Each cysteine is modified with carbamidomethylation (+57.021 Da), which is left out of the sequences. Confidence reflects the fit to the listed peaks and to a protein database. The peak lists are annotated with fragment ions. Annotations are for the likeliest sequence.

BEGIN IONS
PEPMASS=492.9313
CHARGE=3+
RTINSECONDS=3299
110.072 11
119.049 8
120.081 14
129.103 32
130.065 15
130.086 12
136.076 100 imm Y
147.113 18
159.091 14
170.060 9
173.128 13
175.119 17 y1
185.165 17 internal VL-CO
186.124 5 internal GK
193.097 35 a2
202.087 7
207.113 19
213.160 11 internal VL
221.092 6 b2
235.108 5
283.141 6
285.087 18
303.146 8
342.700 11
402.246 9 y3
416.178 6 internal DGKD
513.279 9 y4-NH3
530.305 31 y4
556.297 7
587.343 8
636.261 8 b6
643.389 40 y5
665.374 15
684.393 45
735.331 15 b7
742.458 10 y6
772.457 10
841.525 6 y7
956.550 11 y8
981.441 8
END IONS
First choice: GYDGKDVVLQNLR (confident)
Mods: none | Chemical formula: C64H105N19O21 | Mass error: -0.8 ppm | Intensity explained: 52% | Bond coverage: 8 of 12 | Precursor neutral mass: 1475.772 Da | Stretches of unproven order: G1-Y2, D3-K5, N11-L12

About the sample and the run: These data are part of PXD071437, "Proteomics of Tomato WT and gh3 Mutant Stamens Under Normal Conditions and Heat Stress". The sample was sourced from Solanum lycopersicum. Stamens ground, lysed in SDT buffer, FASP tryptic digestion, nano-UPLC coupled to Q Exactive Plus orbitrap mass spectrometer. Experimental condition: strain: Micro-Tom; material: stamens from 10 mm floral buds. Peptides were generated by digestion with trypsin.